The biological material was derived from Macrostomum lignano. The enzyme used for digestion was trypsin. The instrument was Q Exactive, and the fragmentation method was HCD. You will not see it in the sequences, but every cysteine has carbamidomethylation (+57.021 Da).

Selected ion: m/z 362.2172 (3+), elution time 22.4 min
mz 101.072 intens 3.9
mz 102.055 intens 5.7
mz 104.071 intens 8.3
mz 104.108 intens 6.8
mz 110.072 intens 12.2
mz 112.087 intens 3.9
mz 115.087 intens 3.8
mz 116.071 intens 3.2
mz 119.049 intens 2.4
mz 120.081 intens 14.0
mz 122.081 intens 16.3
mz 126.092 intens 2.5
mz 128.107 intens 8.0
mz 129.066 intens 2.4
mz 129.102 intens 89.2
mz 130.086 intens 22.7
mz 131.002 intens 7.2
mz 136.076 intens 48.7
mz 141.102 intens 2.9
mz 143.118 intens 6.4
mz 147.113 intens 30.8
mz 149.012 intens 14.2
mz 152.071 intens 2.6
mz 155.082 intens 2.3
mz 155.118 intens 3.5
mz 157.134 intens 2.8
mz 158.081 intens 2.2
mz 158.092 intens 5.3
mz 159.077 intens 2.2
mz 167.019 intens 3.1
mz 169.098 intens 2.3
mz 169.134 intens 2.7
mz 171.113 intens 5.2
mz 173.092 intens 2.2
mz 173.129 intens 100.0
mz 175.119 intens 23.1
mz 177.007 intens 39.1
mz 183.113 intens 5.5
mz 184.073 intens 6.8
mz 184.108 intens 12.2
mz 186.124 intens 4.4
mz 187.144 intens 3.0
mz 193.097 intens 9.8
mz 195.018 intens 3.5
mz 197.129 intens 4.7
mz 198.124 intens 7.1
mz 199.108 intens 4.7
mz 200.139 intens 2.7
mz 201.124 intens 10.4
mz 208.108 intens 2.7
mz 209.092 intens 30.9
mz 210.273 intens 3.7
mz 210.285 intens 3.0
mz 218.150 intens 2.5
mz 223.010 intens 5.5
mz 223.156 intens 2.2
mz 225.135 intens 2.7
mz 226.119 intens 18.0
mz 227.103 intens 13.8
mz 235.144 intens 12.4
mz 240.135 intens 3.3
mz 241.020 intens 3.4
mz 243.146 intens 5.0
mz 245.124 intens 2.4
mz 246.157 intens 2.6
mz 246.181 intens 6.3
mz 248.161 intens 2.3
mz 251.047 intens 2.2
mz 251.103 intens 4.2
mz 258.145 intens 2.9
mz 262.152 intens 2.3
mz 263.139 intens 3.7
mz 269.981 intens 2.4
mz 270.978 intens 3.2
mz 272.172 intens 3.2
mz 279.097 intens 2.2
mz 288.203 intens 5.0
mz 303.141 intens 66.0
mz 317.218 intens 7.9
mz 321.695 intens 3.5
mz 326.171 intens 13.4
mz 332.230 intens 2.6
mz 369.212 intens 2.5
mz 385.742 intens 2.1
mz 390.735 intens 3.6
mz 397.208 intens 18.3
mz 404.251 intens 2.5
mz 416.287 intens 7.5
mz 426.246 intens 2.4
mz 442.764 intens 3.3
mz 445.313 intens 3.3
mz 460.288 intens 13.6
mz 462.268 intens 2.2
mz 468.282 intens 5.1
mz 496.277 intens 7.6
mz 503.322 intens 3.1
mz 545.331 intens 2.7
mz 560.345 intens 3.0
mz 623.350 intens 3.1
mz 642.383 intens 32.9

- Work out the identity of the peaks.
  y1 +K: 147.113
y2 +V: 246.181
y3 +A: 317.218
y4 +V: 416.287
y5 +E: 545.331
y6 +P: 642.383
y6(2+): 321.695
y7(2+) +K: 385.742
y8(2+) +N: 442.764
b2 +SL: 201.124
y1-H2O: 129.102
y1-NH3: 130.086
b2-H2O: 183.113
a2: 173.129
internal PEV: 326.171
internal PEVA: 397.208
internal PEVAV: 496.277
immonium E: 102.055

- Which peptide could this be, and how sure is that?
  1) SLNKPEVAVK - 99%